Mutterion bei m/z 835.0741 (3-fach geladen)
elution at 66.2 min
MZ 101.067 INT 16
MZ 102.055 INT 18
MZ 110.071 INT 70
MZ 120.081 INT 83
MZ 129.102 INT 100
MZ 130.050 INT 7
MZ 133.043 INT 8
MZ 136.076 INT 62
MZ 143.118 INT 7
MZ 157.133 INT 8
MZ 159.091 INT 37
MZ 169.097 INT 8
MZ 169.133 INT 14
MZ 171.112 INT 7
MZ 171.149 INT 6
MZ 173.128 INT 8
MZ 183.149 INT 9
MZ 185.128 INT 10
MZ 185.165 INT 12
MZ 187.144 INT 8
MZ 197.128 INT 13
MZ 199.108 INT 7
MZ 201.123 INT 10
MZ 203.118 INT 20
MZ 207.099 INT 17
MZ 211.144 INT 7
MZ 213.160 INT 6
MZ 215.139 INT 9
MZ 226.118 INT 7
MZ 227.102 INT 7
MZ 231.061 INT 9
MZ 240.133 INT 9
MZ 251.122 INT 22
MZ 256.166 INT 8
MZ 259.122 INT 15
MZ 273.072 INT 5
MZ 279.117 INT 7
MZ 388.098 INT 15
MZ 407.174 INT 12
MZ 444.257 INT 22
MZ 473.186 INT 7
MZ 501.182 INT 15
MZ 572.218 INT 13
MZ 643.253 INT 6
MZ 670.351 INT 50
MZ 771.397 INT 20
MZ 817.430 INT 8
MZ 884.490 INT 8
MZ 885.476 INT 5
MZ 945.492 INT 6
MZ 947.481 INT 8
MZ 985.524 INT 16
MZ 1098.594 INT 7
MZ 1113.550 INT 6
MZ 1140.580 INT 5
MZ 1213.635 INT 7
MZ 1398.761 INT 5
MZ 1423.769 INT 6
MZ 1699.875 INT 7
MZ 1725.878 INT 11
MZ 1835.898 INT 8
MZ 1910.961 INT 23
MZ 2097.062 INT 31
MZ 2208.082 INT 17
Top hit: FMQWGQFLDHDITLTPEPATR
Match probability: 99%
Modifications: none | Molecular formula: C114H167N29O33S | Mass error: +0.1 ppm | Explained intensity: 52% | Bonds covered: 11 of 20 | Source protein: Myeloperoxidase (Mpo, P11247) | Protein positions: 226-246 | Protein's organism: Mus musculus | Neutral mass: 2502.200 Da | Order not fixed by the main ion series: F1-M2, G5-Q6, F7-H10, P16-E17, P18-R21
Assignments:
y4	444.257
y6	670.351
y7	771.397
y8	884.490
y9	985.524
y10	1098.594
y11	1213.635
y15	1725.878
y17	1910.961
y18	2097.062
b2	279.117
b3	407.174
y16-H2O	1835.898
y17-NH3(2+)	947.481
y19-NH3	2208.082
a2	251.122
internal PA	169.097
internal TP-CO	171.112
internal IT-CO	187.144
internal IT-H2O	197.128
internal TP	199.108
internal IT	215.139
internal PE	227.102
imm(E)	102.055
imm(H)	110.071
imm(F)	120.081
imm(W)	159.091

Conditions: Organism(s): Mus musculus. Conditions of this sample: extract: 80% acetonitrile supernatant, HLB solid phase extraction, reduced and alkylated peptides. No protease was used to prepare these peptides. Spectra were acquired on Q Exactive.